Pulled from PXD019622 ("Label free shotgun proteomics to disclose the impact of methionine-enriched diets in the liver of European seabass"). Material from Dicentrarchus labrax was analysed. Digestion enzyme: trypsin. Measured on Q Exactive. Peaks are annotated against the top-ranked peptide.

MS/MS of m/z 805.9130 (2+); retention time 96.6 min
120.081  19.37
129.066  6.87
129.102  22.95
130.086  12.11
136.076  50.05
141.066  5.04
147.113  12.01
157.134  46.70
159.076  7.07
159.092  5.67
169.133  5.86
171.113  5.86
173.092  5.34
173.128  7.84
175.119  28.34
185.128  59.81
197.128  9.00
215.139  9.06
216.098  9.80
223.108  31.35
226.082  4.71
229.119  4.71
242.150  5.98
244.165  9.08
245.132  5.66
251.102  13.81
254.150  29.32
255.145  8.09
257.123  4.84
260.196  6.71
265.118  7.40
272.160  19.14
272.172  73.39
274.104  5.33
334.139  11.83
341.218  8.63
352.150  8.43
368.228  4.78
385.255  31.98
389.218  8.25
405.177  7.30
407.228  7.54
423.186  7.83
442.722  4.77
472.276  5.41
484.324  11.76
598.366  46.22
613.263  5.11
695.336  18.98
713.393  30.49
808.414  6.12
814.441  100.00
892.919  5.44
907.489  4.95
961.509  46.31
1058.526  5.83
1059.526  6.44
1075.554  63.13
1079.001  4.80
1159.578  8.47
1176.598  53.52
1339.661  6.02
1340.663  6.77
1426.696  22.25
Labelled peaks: y1 +R = 175.119; y2 +P = 272.172; y3 +L = 385.255; y4 +V = 484.324; y5 +N = 598.366; y6 +N(deam) = 713.393; y7 +T = 814.441; y8 +F = 961.509; y9 +N = 1075.554; y10 +T = 1176.598; y12 +SY = 1426.696; b2 +IA = 185.128; b3 +S = 272.160; b12 = 1339.661; y2-NH3 = 255.145; y3-NH3 = 368.228; y9-NH3 = 1058.526; y10-NH3 = 1159.578; b3-H2O = 254.150; a2 = 157.134; a3 = 244.165; int(AS-H2O) = 141.066; int(AS) = 159.076; int(TN) = 216.098; int(SY-CO) = 223.108; int(SY) = 251.102; int(YT) = 265.118; int(SYT-H2O) = 334.139; int(SYT) = 352.150; int(ASYT) = 423.186; Imm-F = 120.081; Imm-Y = 136.076; y9-NH3+i = 1059.526; b12+i = 1340.663
Rank 1: IASYTNFTN(deam)NVLPR
Assignment confidence: 98%
Alternatives: none found
Chemical formula: C72H111N19O23 | Monoisotopic mass: 1609.8100 Da | Bonds covered: 12 of 13 | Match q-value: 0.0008 | Protein match: 1,4-alpha-glucan branching enzyme (gbe1b, A0A8C4IFP1) | Organism: Dicentrarchus labrax | Measured neutral mass: 1609.811 Da | Residues the ladder does not order: I1-A2